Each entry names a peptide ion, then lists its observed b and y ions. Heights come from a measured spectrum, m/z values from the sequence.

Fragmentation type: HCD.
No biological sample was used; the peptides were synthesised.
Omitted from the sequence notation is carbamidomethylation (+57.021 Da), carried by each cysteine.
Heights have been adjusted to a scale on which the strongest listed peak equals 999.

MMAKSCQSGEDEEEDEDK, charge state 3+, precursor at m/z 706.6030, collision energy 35
147.11, 635 [y1+]
262.14, 906 [y2+]
263.09, 576 [b2+]
506.21, 518 [y4+]
635.25, 563 [y5+]
764.29, 824 [y6+]
893.34, 991 [y7+]
928.36, 911 [y16++]
928.83, 616 [b16++]
993.88, 561 [y17++]
1008.36, 999 [y8+]
1137.41, 577 [y9+]
1194.43, 939 [y10+]
1281.46, 566 [y11+]

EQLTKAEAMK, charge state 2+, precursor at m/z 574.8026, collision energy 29
147.11, 611 [y1+]
258.11, 630 [b2+]
278.15, 206 [y2+]
349.19, 302 [y3+]
371.19, 106 [b3+]
389.71, 44 [y7++]
446.25, 216 [y8++]
472.24, 28 [b4+]
478.23, 109 [y4+]
510.28, 230 [y9++]
549.27, 431 [y5+]
671.37, 39 [b6+]
677.37, 402 [y6+]
778.41, 886 [y7+]
800.41, 40 [b7+]
871.45, 110 [b8+]
891.50, 999 [y8+]
1002.49, 118 [b9+]

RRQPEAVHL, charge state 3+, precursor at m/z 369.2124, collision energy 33
132.10, 138 [y1+]
157.11, 43 [b2++]
221.14, 35 [b3++]
269.16, 177 [y2+]
269.66, 16 [b4++]
313.21, 49 [b2+]
333.18, 15 [y6++]
334.19, 783 [b5++]
368.23, 12 [y3+]
369.70, 999 [b6++]
419.24, 603 [b7++]
439.27, 26 [y4+]
441.27, 18 [b3+]
487.77, 163 [b8++]
568.31, 13 [y5+]
665.36, 10 [y6+]
667.36, 30 [b5+]
738.40, 138 [b6+]
837.47, 80 [b7+]

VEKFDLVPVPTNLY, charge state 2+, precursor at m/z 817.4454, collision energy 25
182.08, 17 [y1+]
229.12, 23 [b2+]
295.17, 75 [y2+]
357.21, 23 [b3+]
409.21, 31 [y3+]
464.76, 2 [b8++]
504.28, 39 [b4+]
510.26, 14 [y4+]
514.29, 2 [b9++]
562.82, 5 [b10++]
607.31, 858 [y5+]
613.34, 9 [b11++]
619.31, 41 [b5+]
670.37, 57 [b12++]
703.39, 13 [y12++]
706.38, 27 [y6+]
726.91, 268 [b13++]
732.39, 198 [b6+]
767.91, 5 [y13++]
803.43, 989 [y7+]
831.46, 999 [b7+]
902.50, 123 [y8+]
928.51, 34 [b8+]
1015.58, 9 [y9+]
1027.58, 449 [b9+]
1124.64, 9 [b10+]
1130.61, 4 [y10+]
1225.68, 24 [b11+]
1277.68, 12 [y11+]
1339.73, 43 [b12+]
1405.77, 14 [y12+]
1452.81, 7 [b13+]

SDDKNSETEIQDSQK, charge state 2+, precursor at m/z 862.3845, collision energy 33
147.11, 311 [y1+]
203.07, 245 [b2+]
362.20, 505 [y3+]
446.19, 172 [b4+]
477.23, 490 [y4+]
560.23, 480 [b5+]
605.29, 487 [y5+]
647.26, 159 [b6+]
703.84, 414 [y12++]
718.37, 317 [y6+]
761.35, 676 [y13++]
776.31, 206 [b7+]
847.42, 281 [y7+]
948.46, 729 [y8+]
1077.51, 366 [y9+]
1119.48, 169 [b10+]
1164.54, 999 [y10+]
1278.58, 862 [y11+]
1362.57, 166 [b12+]

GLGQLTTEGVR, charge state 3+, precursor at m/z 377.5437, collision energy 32
171.11, 677 [b2+]
175.12, 651 [y1+]
228.13, 46 [b3+]
274.19, 59 [y2+]
331.21, 999 [y3+]
460.25, 283 [y4+]
561.30, 144 [y5+]
662.35, 300 [y6+]
775.43, 189 [y7+]

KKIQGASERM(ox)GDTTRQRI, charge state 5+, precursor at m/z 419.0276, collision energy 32
129.10, 384 [b2++]
132.10, 16 [y1+]
185.64, 27 [b3++]
249.67, 25 [b4++]
257.20, 20 [b2+]
278.18, 41 [b5++]
286.68, 33 [y4++]
288.20, 18 [y2+]
313.70, 4 [b6++]
337.21, 49 [y5++]
357.22, 10 [b7++]
365.19, 6 [y9+++]
370.28, 24 [b3+]
387.73, 999 [y6++]
401.55, 27 [b11+++]
417.22, 122 [y10+++]
421.74, 26 [b8++]
439.89, 10 [b12+++]
445.25, 36 [y7++]
460.23, 76 [y11+++]
473.57, 128 [b13+++]
473.76, 174 [y8++]
489.24, 376 [y12+++]
507.26, 21 [b14+++]
512.92, 116 [y13+++]
531.93, 360 [y14+++]
547.27, 41 [y9++]
574.62, 80 [y15+++]
612.31, 39 [y16+++]
709.86, 7 [b13++]